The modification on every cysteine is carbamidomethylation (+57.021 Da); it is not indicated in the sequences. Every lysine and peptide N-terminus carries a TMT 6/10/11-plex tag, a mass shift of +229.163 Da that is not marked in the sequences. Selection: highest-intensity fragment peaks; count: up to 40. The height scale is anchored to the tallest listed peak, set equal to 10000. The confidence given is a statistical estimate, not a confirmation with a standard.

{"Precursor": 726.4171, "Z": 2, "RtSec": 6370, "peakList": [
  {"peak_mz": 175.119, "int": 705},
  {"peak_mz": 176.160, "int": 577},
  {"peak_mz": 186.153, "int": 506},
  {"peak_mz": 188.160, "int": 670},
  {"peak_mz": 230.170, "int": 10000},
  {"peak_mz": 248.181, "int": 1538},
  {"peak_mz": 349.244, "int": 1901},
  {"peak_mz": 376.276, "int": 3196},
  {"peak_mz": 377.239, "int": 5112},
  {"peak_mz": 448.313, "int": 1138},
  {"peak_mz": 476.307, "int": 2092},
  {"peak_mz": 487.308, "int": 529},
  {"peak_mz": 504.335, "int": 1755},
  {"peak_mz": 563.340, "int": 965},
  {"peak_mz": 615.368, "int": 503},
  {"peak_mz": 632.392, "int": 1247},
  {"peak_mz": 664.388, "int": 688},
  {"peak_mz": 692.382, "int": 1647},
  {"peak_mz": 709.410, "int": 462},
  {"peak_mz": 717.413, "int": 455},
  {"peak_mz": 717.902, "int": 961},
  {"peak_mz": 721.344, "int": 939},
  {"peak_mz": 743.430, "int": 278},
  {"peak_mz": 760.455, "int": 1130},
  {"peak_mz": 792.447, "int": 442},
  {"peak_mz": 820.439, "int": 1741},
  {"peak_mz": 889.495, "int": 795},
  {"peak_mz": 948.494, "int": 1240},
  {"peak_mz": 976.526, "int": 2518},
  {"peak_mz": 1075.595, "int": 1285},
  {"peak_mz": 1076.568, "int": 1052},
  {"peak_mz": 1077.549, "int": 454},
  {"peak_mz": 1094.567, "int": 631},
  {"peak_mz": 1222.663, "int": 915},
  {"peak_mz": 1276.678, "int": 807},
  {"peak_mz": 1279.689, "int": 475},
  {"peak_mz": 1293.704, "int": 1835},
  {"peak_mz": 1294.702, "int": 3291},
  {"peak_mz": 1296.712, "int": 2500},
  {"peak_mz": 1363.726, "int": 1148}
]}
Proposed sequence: FVSEQQQK, 99%
Formula: C59[13C]8H108N14[15N]2O19
Theoretical neutral mass: 1450.8186 Da
Share of listed intensity explained: 69%
From protein: Integrin alpha-3 (ITGA3, P26006)
Protein's organism: Homo sapiens
Neutral mass: 1450.820 Da
Termini: one end was not made by the enzyme
Order not shown by the fragments: none
Peak identities: 230.170 is whole tag; 377.239 is b1+; 376.276 is y1+; 976.526 is y6+; 476.307 is b2+; 349.244 is a1+; 504.335 is y2+; 820.439 is b5+; 692.382 is b4+; 1075.595 is y7+; 632.392 is y3+; 948.494 is b6+; 448.313 is a2+; 760.455 is y4+; 563.340 is b3+; 717.902 is prec-NH3++; 889.495 is y5+; 664.388 is a4+; 487.308 is y2-NH3+; 615.368 is y3-NH3+; 717.413 is prec-H2O++; 792.447 is a5+; 743.430 is y4-NH3+

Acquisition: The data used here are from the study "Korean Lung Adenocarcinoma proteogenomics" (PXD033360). Derived from Homo sapiens. Conditions of this sample: material: lung tissue; clinical group: never-smoker lung adenocarcinoma without EGFR or ALK alteration; extract: tryptic peptides, high-pH reversed-phase fraction, global proteome; fraction: 1. Enzyme: trypsin. Data were collected with HCD fragmentation on Q Exactive.